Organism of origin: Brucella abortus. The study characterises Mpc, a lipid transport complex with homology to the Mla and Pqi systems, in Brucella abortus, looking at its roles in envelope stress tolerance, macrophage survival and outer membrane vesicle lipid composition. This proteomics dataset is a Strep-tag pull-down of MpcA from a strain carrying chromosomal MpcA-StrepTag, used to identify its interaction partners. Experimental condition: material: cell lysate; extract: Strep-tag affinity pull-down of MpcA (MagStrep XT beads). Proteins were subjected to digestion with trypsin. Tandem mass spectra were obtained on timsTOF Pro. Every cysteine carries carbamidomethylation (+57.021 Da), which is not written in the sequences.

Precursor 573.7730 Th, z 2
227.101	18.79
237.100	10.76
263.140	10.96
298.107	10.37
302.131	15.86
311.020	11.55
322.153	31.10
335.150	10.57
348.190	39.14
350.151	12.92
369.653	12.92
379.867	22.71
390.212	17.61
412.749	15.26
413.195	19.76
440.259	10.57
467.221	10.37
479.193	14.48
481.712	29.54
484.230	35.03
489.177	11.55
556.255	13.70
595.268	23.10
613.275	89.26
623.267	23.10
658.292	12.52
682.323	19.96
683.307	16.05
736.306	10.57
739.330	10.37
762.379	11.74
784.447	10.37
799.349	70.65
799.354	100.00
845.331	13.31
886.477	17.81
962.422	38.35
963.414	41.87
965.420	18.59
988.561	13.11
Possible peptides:
1. ALYWEWAHA, probability 99%
Elemental formula: C57H71N13O13; Calculated mass: 1145.5294 Da; Matched intensity: 40%; Cleavages seen: 4 of 8; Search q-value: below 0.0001; Source protein: Probable branched-chain-amino-acid aminotransferase (BAB2_0572, Q2YKS6); Position in protein: 340-348; Precursor neutral mass: 1145.531 Da; Order not shown by the fragments: A1-L2, W6-A9
Explained peaks: y_6 799.354, y_5 613.275, b_3 348.190, y_7 962.422, y_4 484.230, y_7^2+ 481.712, y_5-H2O 595.268, int(YWE) 479.193